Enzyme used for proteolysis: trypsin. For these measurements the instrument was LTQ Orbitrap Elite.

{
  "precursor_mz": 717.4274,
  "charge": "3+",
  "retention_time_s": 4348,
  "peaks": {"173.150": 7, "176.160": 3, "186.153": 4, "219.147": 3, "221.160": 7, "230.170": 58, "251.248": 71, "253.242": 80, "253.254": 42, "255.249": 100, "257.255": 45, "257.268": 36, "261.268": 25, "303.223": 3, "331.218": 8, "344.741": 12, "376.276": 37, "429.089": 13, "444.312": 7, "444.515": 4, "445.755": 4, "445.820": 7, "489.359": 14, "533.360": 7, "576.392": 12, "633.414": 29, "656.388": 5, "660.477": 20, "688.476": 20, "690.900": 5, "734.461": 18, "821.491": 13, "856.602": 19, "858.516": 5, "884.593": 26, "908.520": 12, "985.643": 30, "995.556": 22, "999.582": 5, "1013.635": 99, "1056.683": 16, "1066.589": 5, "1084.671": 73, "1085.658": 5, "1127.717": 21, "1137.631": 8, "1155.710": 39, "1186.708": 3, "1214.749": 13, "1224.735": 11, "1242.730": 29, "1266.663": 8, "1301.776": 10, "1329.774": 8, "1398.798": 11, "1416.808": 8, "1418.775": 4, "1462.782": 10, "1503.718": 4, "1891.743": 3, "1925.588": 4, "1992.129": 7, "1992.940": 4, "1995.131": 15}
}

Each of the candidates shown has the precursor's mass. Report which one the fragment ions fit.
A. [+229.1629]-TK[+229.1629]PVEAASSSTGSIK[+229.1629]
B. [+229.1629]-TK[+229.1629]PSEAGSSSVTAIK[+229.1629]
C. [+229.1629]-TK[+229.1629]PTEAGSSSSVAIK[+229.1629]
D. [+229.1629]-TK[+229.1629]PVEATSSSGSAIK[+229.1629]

Option A.

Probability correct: 0.99
Assignments:
230.17 whole tag
303.22 a1
331.22 b1
344.74 b2++
376.28 y1
445.76 y7-H2O++
489.36 y2
576.39 y3
633.41 y4
656.39 b9-H2O++
660.48 a2
688.48 b2
734.46 y5
821.49 y6
856.60 a4
884.59 b4
908.52 y7
985.64 a5
995.56 y8
1013.64 b5
1056.68 a6
1066.59 y9
1084.67 b6
1127.72 a7
1137.63 y10
1155.71 b7
1214.75 a8
1224.74 b8-H2O
1242.73 b8
1266.66 y11
1301.78 a9
1329.77 b9
1398.80 b10-H2O
1416.81 b10
1462.78 y13